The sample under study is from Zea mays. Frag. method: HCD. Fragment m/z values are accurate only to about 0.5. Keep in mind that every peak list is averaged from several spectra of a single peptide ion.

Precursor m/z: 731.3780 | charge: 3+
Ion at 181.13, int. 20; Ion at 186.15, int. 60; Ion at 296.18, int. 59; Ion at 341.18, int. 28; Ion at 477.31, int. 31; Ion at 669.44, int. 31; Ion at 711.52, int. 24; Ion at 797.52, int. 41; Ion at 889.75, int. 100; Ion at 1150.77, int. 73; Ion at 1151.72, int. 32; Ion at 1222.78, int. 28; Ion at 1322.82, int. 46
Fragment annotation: 797.52 y7 | 1150.77 y11 | 1322.82 y13 | 889.75 y18^2 | 296.18 b3-H2O | 1151.72 y11 iso1
First choice: DPTTDPATATAGKPAEPVSIPR (confidence 60%)